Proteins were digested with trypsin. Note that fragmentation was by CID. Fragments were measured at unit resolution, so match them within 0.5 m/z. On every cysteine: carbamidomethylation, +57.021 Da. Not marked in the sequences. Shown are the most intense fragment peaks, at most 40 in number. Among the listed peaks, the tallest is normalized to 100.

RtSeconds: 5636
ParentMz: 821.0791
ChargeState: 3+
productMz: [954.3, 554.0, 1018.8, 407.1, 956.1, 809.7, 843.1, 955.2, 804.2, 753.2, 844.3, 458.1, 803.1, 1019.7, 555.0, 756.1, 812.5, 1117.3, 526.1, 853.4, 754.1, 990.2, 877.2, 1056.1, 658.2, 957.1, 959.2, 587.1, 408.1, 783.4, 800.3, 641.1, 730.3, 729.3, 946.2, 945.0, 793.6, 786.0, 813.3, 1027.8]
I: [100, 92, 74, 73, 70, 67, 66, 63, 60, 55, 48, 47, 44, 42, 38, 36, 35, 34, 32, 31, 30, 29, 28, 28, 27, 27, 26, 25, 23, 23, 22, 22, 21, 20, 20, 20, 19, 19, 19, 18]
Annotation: 407.1 = y3, 408.1 = y3 M+1, 554.0 = y4, 555.0 = y4 M+1, 641.1 = y5, 753.2 = b13^2, 756.1 = y6, 809.7 = b14^2, 843.1 = y7, 853.4 = b15^2, 877.2 = b7, 954.3 = b17^2, 956.1 = y8, 957.1 = y8 M+1, 990.2 = b8, 1018.8 = b18-18^2, 1027.8 = b18^2
Sequence: MLLYQDIITGDELLSDSFPYK 90%
Modified residues: none
Mass error: +0.8 ppm
Matched intensity: 54%
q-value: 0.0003